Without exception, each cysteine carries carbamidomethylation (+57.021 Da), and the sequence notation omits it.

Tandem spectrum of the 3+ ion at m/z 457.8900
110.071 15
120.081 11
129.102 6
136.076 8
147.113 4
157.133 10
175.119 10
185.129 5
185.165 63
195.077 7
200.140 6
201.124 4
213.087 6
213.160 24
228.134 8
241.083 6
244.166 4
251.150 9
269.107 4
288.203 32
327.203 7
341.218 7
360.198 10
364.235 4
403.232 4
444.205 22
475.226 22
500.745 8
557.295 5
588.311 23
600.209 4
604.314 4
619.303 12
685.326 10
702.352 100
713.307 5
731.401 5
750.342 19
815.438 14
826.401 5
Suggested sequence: EELLHMSEDLR
Probability: 0.99
Formula: C57H94N16O21S | Monoisotopic mass: 1370.6500 Da | Precursor error: -1.3 ppm | Backbone bonds with an ion: 8 of 10 | Order not fixed by the main ion series: S7-E8
Peak annotations:
| m/z | ion |
|---|---|
| 110.071 | imm H |
| 175.119 | y1+ |
| 241.083 | b2-H2O+ |
| 288.203 | y2+ |
| 364.235 | int(LLH) |
| 403.232 | y3+ |
| 444.205 | y7++ |
| 500.745 | y8++ |
| 557.295 | y9++ |
| 604.314 | b5-H2O+ |
| 619.303 | y5+ |
| 750.342 | y6+ |

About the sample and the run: Sample: Scophthalmus maximus. Conditions of this sample: material: liver lipid droplets; time: 48 hours post-injection; treatment: PBS injection (control). Digestion protease: trypsin. The instrument in this experiment was Q Exactive HF; ions were fragmented by HCD.